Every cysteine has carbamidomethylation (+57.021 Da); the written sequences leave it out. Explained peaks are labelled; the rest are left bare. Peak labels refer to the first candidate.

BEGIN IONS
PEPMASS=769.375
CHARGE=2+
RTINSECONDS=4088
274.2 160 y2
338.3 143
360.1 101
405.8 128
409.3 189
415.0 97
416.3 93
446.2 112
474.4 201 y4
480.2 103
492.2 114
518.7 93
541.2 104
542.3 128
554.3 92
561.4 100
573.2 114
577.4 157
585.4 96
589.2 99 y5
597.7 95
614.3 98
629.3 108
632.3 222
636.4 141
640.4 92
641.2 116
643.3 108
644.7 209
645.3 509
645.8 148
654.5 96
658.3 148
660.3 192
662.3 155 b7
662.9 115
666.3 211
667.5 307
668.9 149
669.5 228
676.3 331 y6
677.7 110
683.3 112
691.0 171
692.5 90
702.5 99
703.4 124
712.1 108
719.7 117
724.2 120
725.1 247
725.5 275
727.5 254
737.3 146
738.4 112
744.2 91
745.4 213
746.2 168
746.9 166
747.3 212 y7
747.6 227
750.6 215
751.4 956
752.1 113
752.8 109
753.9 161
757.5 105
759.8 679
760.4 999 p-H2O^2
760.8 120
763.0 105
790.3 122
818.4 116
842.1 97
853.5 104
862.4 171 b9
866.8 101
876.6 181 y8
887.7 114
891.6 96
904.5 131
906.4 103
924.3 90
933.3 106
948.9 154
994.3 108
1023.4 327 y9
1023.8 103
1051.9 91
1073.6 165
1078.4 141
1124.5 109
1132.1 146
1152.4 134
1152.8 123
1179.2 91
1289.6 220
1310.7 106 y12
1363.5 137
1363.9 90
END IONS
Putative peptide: GVASAEFEASDTVVR, probability 0.99
Modifications: none
Theoretical neutral mass: 1536.7420 Da
Bond coverage: 8 of 14
From protein: Uncharacterized protein (AB1Y20_001042, A0AB34KC74)
Residues: 87-101
Taxon: Prymnesium parvum
Neutral mass: 1536.735 Da

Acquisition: Organism(s): Prymnesium parvum. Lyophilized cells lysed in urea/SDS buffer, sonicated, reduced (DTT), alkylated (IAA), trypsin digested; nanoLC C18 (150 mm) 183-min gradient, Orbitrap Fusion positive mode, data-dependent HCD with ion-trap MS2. Sample details: strain: 12B1; material: lyophilized cell pellet; extract: tryptic peptides (urea/SDS lysate). Enzymatic digestion was performed using trypsin. Tandem mass spectra were obtained on Orbitrap Fusion by means of CID fragmentation. MS2 resolution: low (0.5 m/z tolerance).